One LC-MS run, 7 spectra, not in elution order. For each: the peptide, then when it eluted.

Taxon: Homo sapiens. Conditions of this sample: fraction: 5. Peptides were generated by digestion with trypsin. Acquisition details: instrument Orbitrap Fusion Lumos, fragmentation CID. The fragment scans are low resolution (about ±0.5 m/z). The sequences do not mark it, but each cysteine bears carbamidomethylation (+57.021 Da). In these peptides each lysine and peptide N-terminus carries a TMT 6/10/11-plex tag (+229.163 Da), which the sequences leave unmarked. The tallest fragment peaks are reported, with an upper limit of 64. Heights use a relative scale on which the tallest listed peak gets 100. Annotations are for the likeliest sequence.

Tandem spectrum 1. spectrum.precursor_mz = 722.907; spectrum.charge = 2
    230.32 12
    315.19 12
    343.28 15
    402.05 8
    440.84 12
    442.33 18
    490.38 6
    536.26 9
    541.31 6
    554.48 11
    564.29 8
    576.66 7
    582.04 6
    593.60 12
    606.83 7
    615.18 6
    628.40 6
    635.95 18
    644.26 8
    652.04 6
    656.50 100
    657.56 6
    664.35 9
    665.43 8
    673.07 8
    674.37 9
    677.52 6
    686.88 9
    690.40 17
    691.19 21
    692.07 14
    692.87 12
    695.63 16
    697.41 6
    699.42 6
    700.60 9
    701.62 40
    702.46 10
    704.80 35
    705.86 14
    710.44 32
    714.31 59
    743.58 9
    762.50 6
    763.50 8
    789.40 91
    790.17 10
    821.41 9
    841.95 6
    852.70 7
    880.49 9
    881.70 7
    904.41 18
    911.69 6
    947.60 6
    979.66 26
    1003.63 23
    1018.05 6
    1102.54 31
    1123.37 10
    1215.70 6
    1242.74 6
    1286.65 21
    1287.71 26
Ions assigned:
b4	656.50
y6	789.40
parent-H2O^2	714.31
y9	1102.54
b7	979.66
y8	1003.63
y7	904.41
b9^2	635.95
b2	442.33
b1	343.28
b6^2	440.84
a1	315.19
b8^2	554.48
b6	880.49
b5	743.58
a9	1242.74
a4	628.40
b7^2	490.38
b3	541.31
b4+i	657.56
Putative peptide: LVVDSHVQYR, 99%
tR = 48.0 min

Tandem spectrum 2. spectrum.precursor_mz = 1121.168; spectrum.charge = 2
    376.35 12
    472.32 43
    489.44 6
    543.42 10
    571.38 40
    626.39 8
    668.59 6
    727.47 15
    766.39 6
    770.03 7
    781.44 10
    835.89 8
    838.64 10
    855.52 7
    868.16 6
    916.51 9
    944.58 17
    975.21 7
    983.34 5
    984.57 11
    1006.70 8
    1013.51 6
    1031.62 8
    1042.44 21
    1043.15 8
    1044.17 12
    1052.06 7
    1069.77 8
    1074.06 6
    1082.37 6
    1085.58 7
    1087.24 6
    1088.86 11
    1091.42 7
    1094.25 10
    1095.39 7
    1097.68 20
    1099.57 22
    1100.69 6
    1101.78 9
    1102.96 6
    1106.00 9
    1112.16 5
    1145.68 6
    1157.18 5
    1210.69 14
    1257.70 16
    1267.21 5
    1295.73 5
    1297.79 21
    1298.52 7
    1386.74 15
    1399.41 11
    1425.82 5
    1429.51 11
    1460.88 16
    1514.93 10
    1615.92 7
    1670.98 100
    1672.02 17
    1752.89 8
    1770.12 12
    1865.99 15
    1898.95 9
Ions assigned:
y12	1670.98
b2	472.32
b3	571.38
y9	1297.79
y7	1097.68
b6	944.58
y12+i	1672.02
y10	1460.88
b9	1257.70
y4	727.47
b14	1865.99
b10	1386.74
y8	1210.69
y1	376.35
y13	1770.12
y6	984.57
b5	781.44
b11	1514.93
a3	543.42
a6	916.51
y14	1898.95
b13	1752.89
b7	1031.62
y3	626.39
y5	855.52
b12	1615.92
b7-H2O	1013.51
b4	668.59
y2	489.44
parent-H2O^2	1112.16
Putative peptide: IEVPLYSLLEQTHLK, 99%
tR = 147.0 min

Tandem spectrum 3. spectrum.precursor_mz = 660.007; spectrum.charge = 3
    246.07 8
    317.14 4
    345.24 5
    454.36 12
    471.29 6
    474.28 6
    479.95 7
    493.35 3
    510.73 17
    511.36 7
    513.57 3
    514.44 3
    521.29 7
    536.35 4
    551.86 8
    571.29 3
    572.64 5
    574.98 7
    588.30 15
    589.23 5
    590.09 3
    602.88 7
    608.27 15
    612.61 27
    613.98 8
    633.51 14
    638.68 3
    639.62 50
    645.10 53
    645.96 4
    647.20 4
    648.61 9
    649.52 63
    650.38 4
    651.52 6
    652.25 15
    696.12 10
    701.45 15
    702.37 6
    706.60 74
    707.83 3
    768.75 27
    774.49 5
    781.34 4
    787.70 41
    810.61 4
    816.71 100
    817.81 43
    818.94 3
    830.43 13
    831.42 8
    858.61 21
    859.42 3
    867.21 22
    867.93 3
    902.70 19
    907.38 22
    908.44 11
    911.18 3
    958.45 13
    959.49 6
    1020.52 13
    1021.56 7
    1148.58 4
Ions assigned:
b3	649.52
b8^2	639.62
b12^2	867.21
b5	907.38
b13^2	902.70
b6^2	510.73
y5	588.30
y6	701.45
y8	958.45
y7	830.43
b6	1020.52
b5^2	454.36
b5+i	908.44
b9^2	696.12
y7+i	831.42
y2	246.07
b7^2	574.98
y8^2	479.95
b2	521.29
b6+i	1021.56
y8+i	959.49
y6+i	702.37
y4	474.28
y3	345.24
y5+i	589.23
b3+i	650.38
b7	1148.58
y9^2	536.35
a2	493.35
y5-NH3	571.29
Putative peptide: QYQEEIQELNEVAR, 99%
tR = 83.9 min

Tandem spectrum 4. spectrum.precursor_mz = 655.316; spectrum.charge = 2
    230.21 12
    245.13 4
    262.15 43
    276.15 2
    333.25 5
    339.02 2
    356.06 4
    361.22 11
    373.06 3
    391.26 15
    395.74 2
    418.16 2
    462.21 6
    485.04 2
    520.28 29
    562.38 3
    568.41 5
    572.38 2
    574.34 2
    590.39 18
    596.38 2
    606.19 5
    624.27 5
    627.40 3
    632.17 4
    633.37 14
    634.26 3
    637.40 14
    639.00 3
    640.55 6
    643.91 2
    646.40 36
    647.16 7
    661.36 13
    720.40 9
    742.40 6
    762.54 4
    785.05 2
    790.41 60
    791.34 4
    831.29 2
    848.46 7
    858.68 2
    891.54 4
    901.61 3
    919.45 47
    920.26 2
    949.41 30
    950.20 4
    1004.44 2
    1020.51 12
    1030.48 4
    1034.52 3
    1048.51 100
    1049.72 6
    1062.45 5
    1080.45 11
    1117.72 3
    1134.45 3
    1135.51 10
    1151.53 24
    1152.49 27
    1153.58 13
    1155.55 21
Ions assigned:
b7	1048.51
b5	790.41
b6	919.45
y2	262.15
parent-H2O^2	646.40
y8	949.41
y4	520.28
b3	590.39
y3	391.26
a4	633.37
b4	661.36
a7	1020.51
b1	361.22
b8	1135.51
y6	720.40
y7	848.46
b2	462.21
a1	333.25
b5+i	791.34
y5-NH3	632.17
b7-H2O	1030.48
y2-NH3	245.13
a3	562.38
y7-NH3	831.29
b6+i	920.26
b3-H2O	572.38
Putative peptide: MTQAEEESR, 99%
tR = 19.3 min

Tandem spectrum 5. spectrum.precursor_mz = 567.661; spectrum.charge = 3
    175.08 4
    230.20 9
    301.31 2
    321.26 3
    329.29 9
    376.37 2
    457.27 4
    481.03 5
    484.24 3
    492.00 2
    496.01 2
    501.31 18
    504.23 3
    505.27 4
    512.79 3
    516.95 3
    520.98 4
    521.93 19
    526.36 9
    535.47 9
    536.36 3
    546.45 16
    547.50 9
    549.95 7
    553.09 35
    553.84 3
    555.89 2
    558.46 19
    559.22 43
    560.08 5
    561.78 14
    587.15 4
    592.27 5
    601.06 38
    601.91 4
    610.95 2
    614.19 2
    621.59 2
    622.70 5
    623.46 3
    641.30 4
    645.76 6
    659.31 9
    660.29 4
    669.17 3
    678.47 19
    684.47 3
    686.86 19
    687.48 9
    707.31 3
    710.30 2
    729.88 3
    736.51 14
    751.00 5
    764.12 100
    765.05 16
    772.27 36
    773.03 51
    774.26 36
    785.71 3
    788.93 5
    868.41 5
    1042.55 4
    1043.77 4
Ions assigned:
b11^2	764.12
b7^2	601.06
y11^2	686.86
b3	558.46
y8^2	521.93
y5	501.31
parent-H2O^3	561.78
b4	659.31
b1	329.29
y1	175.08
b4+i	660.29
b2	457.27
y8	1042.55
y5-NH3	484.24
a1	301.31
Putative peptide: VQTTPSKPGGDR, 99%
tR = 29.6 min

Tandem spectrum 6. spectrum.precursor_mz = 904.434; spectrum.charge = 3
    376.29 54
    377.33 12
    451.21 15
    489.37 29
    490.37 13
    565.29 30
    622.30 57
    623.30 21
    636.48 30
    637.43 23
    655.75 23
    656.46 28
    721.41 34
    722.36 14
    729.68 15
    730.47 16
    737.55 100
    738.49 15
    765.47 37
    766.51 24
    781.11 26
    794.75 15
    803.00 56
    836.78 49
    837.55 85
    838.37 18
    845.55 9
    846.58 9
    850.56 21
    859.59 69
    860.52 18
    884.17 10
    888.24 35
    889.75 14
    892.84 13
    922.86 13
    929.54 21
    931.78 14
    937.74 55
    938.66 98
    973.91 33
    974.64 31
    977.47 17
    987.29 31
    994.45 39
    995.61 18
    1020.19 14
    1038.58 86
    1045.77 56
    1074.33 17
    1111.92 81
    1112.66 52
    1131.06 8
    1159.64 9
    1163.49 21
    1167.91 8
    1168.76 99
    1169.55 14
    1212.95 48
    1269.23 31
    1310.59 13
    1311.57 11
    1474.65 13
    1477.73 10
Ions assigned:
b10^2	737.55
b12^2	859.59
y5	622.30
b11^2	803.00
b16^2	1045.77
b19^2	1212.95
y9	994.45
b13^2	888.24
y6	721.41
b20^2	1269.23
y4	565.29
y5+i	623.30
y7 or b12-H2O^2	850.56
b8	1163.49
y9+i	995.61
b6	977.47
b17^2	1074.33
b4-NH3	730.47
y3	451.21
b14^2	931.78
y6+i	722.36
b9	1310.59
b9+i	1311.57
b18^2	1131.06
y20^2	1167.91
Putative peptide: FQLEDDGEFYMIGSEVGNYLR, 99%
tR = 152.1 min

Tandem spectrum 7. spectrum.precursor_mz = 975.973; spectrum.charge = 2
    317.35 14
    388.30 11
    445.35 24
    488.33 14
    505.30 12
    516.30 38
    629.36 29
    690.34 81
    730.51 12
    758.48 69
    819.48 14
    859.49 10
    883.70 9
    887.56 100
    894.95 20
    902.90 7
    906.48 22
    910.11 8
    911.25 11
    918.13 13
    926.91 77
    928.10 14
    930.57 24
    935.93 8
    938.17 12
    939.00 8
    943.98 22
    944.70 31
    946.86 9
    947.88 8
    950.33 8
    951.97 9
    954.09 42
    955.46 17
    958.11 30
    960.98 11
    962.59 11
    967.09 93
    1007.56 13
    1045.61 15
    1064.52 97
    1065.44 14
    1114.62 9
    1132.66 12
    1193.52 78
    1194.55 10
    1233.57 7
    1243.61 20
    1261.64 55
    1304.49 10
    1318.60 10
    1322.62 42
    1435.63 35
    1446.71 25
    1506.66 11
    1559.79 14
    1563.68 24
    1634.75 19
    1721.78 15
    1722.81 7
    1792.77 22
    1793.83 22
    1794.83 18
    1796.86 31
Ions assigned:
b7	887.56
y10	1064.52
parent-H2O^2	967.09
y6	690.34
y11	1193.52
b6	758.48
b11	1261.64
y12	1322.62
b4	516.30
y13	1435.63
b8	944.70
b5	629.36
b13	1446.71
b3	445.35
y15	1563.68
y8	906.48
b11-H2O	1243.61
y16	1634.75
b9	1045.61
y10+i	1065.44
b14	1559.79
a4	488.33
y7	819.48
b1	317.35
y9	1007.56
b10	1132.66
y4	505.30
a6	730.51
b2	388.30
y14	1506.66
a7	859.49
y11+i	1194.55
y12-H2O	1304.49
b12	1318.60
b10-H2O	1114.62
a11	1233.57
Putative peptide: SAGALEEGTSEGQLCGR, 99%
tR = 44.8 min